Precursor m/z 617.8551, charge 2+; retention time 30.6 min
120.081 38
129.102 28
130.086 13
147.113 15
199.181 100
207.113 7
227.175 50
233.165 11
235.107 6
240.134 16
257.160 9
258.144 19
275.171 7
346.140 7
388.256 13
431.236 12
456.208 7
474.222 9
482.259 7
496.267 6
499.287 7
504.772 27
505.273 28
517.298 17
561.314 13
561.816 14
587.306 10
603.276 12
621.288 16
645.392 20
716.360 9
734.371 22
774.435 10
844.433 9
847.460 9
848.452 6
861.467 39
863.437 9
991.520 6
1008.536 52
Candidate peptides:
- ILFSEKEIQK, 99%
Modifications: none
Molecular formula: C57H95N13O17
Explained intensity: 80%
Backbone bonds with an ion: 9 of 9
Species: Homo sapiens
Ion assignments:
  120.081 imm(F)
  129.102 y1-H2O
  130.086 y1-NH3
  147.113 y1
  199.181 a2
  207.113 int(FS-CO)
  227.175 b2
  235.107 int(FS)
  257.160 y2-H2O
  258.144 y2-NH3
  275.171 y2
  388.256 y3
  431.236 y7(2+)
  474.222 int(SEKE)
  499.287 y4-H2O
  504.772 y8(2+)
  505.273 y8(2+) iso1
  517.298 y4
  561.314 y9(2+)
  561.816 y9(2+) iso1
  645.392 y5
  774.435 y6
  844.433 y7-NH3
  847.460 b7
  861.467 y7
  1008.536 y8

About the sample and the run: Organism of origin: Homo sapiens. Proteins were subjected to digestion with trypsin. Peptide fragmentation: HCD.